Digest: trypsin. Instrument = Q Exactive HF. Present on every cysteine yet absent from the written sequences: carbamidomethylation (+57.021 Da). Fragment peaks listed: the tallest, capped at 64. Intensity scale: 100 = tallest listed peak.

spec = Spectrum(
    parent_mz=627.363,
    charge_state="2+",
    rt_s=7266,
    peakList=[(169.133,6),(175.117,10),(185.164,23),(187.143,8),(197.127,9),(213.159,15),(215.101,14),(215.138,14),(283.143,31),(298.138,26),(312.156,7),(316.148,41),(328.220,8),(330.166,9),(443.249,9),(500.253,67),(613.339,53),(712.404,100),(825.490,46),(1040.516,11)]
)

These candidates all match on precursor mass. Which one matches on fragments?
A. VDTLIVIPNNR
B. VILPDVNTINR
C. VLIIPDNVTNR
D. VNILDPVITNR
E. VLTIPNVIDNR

VDTLIVIPNNR, candidate A.

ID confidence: firm, 99%
Annotated peaks:
712.404,y6
500.253,y4
613.339,y5
825.490,y7
316.148,b3
298.138,b3-H2O
185.164,internal IV-CO
213.159,internal IV
215.138,internal TL
215.101,b2
175.117,y1
330.166,internal DTL
197.127,internal TL-H2O
443.249,internal DTLI
187.143,internal TL-CO
328.220,internal TLI
312.156,internal DTL-H2O